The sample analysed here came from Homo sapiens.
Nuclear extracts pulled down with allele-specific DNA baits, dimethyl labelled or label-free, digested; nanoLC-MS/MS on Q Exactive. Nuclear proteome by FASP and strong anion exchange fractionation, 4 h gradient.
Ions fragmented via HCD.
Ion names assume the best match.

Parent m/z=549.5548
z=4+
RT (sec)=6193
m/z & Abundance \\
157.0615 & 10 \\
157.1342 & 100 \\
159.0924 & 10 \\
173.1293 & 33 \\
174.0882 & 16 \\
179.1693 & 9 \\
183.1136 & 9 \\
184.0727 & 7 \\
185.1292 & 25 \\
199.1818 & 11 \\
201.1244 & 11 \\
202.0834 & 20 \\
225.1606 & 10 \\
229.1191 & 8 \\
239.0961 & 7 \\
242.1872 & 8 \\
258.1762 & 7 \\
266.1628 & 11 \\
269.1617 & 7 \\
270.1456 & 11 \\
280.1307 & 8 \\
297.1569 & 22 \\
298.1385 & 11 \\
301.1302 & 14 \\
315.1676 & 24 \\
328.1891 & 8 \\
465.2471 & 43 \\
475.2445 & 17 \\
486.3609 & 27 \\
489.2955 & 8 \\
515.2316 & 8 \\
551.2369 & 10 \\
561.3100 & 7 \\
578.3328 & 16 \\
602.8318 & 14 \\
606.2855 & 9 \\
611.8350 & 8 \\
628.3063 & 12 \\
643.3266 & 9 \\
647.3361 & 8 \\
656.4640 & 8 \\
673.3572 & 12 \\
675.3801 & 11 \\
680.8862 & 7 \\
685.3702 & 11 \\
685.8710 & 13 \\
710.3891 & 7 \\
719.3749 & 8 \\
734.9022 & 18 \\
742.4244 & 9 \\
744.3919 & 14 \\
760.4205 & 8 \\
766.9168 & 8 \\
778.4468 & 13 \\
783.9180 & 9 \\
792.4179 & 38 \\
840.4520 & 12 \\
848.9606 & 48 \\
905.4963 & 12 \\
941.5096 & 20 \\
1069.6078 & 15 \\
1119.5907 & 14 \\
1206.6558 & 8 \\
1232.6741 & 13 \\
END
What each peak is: 280.13 y2 +NF, 465.25 y4 +KG, 578.33 y5 +I, 778.45 y7 +SL, 941.51 y8 +Y, 1069.61 y9 +K, 1206.66 y10 +H, 685.37 y11^2+ +Y, 734.90 y12^2+ +V, 792.42 y13^2+ +D, 848.96 y14^2+ +I, 905.50 y15^2+ +I, 185.13 b2 +AL, 561.31 y5-NH3, 840.45 y14-NH3^2+, 744.39 b13-NH3^2+, 157.13 a2, 173.13 SI-CO internal, 174.09 NS-CO internal, 183.11 SI-H2O internal, 184.07 NS-H2O internal, 201.12 SI internal, 202.08 NS internal, 229.12 ID internal, 242.19 IK internal, 266.16 HK internal, 297.16 LNS-H2O internal, 301.13 YH internal, 315.17 LNS internal, 328.19 IDV internal, 685.87 y11^2+ M+1
Candidates, best first:
- ALNSIIDVYHKYSLIKGNF, 99%
Mods: none; Explained intensity: 64%; Protein: Protein S100-A8 (S100A8, P05109); Protein positions: 8-26; Organism: Homo sapiens; Observed mass: 2194.190 Da; Order not fixed by the main ion series: A1-L2, N3-S4, S13-L14, K16-G17, N18-F19